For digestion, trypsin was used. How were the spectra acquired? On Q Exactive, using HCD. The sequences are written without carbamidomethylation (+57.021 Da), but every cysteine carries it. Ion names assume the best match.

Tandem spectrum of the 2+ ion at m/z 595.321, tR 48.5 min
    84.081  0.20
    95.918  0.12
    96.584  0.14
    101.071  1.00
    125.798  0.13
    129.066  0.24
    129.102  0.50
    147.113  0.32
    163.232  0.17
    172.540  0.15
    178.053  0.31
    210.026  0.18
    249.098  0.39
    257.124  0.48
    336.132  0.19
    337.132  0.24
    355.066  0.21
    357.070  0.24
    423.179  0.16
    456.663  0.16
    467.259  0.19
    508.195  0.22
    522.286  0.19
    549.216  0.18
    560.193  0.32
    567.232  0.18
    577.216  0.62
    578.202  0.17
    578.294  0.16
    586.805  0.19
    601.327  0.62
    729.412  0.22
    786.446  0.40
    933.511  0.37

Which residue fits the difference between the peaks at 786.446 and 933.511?
A residue mass of 147.068, that of phenylalanine (F), matches the observed gap of 147.065.

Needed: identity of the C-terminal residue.
Lysine (K).

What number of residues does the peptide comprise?
The peptide is 11 residues long.

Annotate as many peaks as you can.
y1 at 147.11; y5 at 601.33; y6 at 729.41; y7 at 786.45; y8 at 933.51; y8²⁺ at 467.26; b2 at 129.07; b3 at 257.12; y1-H2O at 129.10; y9-H2O²⁺ at 522.29; a2 at 101.07; parent-NH3²⁺ at 586.81; Imm-K-NH3 at 84.08

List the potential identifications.
- GAQFGKPQQTK (prob. 99%)

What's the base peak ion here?
The peak at m/z 101.071 is assigned to a2, which represents the first 2 residues (GA), charge 1+, minus CO.

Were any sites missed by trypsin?
Zero.

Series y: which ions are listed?
y1, y5, y6, y7 and y8.